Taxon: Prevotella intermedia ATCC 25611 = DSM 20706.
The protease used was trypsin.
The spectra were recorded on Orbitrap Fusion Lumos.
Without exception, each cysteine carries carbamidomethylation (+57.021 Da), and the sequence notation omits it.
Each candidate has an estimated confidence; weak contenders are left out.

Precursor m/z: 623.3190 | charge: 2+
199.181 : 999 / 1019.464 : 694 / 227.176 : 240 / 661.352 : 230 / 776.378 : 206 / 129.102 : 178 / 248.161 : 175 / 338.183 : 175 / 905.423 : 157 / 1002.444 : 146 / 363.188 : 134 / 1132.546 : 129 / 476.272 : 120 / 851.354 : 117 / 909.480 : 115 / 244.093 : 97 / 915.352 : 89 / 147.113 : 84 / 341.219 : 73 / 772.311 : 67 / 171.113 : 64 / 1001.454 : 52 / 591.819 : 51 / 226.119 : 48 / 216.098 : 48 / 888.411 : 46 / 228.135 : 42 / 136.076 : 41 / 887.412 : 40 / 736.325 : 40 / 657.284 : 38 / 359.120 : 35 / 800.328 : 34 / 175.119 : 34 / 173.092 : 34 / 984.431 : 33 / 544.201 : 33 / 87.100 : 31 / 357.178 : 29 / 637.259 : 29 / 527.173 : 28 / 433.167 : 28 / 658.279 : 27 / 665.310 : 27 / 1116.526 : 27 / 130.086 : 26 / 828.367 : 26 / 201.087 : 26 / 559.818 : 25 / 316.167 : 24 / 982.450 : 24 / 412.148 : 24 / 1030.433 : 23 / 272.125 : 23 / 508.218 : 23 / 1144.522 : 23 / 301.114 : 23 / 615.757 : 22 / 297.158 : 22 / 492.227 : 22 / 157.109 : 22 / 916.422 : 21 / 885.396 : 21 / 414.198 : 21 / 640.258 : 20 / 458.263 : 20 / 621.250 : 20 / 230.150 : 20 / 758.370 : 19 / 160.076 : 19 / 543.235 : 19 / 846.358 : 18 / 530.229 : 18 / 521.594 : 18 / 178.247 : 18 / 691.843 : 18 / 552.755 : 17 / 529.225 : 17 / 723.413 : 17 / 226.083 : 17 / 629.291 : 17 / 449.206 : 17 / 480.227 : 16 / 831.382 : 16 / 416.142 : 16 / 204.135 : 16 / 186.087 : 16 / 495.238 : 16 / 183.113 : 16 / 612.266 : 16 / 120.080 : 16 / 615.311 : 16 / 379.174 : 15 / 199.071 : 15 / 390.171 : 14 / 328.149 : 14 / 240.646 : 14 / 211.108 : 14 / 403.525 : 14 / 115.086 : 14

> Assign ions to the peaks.
ion	m/z
y1	147.11
y2	248.16
y3	363.19
y4	476.27
y6	661.35
y7	776.38
y8	905.42
y9	1019.46
y10	1132.55
b2	227.18
b3	341.22
y1-H2O	129.10
y1-NH3	130.09
y2-H2O	230.15
y4-H2O	458.26
y7-H2O	758.37
y8-H2O	887.41
y9-H2O	1001.45
y9-NH3	1002.44
a2	199.18
GQ internal	186.09
NE-CO internal	216.10
NE-H2O internal	226.08
IN internal	228.14
NE internal	244.09
DGQ internal	301.11
INE internal	357.18
NED internal	359.12
DGQL internal	414.20
NEDG internal	416.14
y8-H2O iso1	888.41

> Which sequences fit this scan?
IINEDGQLDTK
Estimated confidence: 99%
Probable co-eluting peptide: AEAM(ox)YNAM(ox)WK [z=2] - b2 201.09, b3 272.13, y3 480.23, y5 665.31, y6 828.37